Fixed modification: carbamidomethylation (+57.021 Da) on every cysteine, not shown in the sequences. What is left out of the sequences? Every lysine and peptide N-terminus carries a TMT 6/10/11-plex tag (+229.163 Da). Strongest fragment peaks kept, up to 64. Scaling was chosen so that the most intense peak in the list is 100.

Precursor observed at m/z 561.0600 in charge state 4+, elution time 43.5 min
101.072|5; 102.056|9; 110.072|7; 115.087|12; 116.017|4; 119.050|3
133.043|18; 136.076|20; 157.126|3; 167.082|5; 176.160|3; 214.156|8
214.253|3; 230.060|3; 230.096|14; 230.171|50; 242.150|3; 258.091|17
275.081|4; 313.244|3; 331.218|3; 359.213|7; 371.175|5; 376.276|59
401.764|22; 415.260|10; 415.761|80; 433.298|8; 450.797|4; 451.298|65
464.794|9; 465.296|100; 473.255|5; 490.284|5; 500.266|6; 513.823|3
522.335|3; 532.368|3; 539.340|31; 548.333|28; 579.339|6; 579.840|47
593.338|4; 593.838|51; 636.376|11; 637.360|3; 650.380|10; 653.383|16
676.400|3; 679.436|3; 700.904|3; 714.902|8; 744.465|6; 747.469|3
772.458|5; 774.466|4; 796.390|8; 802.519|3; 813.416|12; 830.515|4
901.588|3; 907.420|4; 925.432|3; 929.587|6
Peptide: ENKVPCLECNYK (prob. 0.99)
Elemental formula: C89[13C]12H164N21[15N]3O28S2
Calculated monoisotopic mass: 2240.1902 Da
Precursor error: +9.2 ppm
Matched intensity: 63%
Cleavages seen: 11 of 11
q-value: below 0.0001
Source protein: Titin (Ttn, A2ASS6)
Organism: Mus musculus
Observed mass: 2240.211 Da
Matched peaks:
101.072|5 "n/a"; 102.056|9 "imm(E)"; 110.072|7 "n/a"; 115.087|12 "n/a"; 116.017|4 "n/a"; 119.050|3 "n/a"
133.043|18 "imm(C(cam))"; 136.076|20 "imm(Y)"; 157.126|3 "n/a"; 167.082|5 "n/a"; 176.160|3 "n/a"; 214.156|8 "n/a"
214.253|3 "n/a"; 230.060|3 "n/a"; 230.096|14 "internal PC-CO"; 230.171|50 "whole tag"; 242.150|3 "n/a"; 258.091|17 "internal PC"
275.081|4 "internal CN"; 313.244|3 "n/a"; 331.218|3 "a1+"; 359.213|7 "b1+"; 371.175|5 "internal PCL"; 376.276|59 "y1+"
401.764|22 "n/a"; 415.260|10 "n/a"; 415.761|80 "b3++"; 433.298|8 "n/a"; 450.797|4 "n/a"; 451.298|65 "n/a"
464.794|9 "n/a"; 465.296|100 "b4++"; 473.255|5 "b2+"; 490.284|5 "n/a"; 500.266|6 "n/a"; 513.823|3 "b5++"
522.335|3 "n/a"; 532.368|3 "n/a"; 539.340|31 "y2+"; 548.333|28 "n/a"; 579.339|6 "n/a"; 579.840|47 "n/a"
593.338|4 "n/a"; 593.838|51 "b6++"; 636.376|11 "n/a"; 637.360|3 "n/a"; 650.380|10 "b7++"; 653.383|16 "y3+"
676.400|3 "n/a"; 679.436|3 "n/a"; 700.904|3 "n/a"; 714.902|8 "b8++"; 744.465|6 "n/a"; 747.469|3 "n/a"
772.458|5 "n/a"; 774.466|4 "n/a"; 796.390|8 "y4-NH3+"; 802.519|3 "a3+"; 813.416|12 "y4+"; 830.515|4 "b3+"
901.588|3 "a4+"; 907.420|4 "n/a"; 925.432|3 "y5-NH3+"; 929.587|6 "b4+"

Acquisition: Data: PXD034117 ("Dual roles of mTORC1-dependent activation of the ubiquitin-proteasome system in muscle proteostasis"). The sample material stems from Mus musculus. Experimental condition: material: skeletal muscle. Digest: trypsin. Acquisition instrument: Q Exactive HF.